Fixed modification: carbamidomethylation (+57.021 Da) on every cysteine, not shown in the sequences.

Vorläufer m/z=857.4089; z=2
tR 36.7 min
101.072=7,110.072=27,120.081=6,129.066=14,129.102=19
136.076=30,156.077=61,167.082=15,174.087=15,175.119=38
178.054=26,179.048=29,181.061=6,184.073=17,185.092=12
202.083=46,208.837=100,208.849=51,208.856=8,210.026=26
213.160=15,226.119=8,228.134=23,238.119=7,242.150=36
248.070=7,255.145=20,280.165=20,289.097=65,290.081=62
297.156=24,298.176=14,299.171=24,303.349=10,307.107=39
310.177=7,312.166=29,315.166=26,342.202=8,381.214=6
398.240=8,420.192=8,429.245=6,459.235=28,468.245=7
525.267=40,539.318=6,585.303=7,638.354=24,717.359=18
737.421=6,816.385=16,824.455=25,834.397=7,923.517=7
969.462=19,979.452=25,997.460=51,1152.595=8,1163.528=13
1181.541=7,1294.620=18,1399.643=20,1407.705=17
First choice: NSISCDNVSVIGSAYK
Assignment confidence: 99%
Theoretical neutral mass: 1712.8039 Da
Precursor error: -0.4 ppm
Matched intensity: 25%
Bond coverage: 11 of 15
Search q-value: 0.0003
Measured neutral mass: 1712.803 Da
Residues whose order the peaks leave open: N1-S2, S4-C5, D6-N7, Y15-K16
Ions assigned: y1-H2O (129.10); imm(Y) (136.08); a2 (174.09); b2-H2O (184.07); b2 (202.08); b3-H2O (297.16); y2 (310.18); b3 (315.17); y3 (381.21); y4 (468.25); y5 (525.27); y6 (638.35); y7 (737.42); y8 (824.46); y9 (923.52); y11 (1152.60); y12-H2O (1294.62); y13 (1399.64)

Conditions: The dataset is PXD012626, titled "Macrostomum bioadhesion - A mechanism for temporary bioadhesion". The sample was prepared from Macrostomum lignano. The enzyme used for digestion was trypsin. MS/MS on Q Exactive, fragmentation by HCD.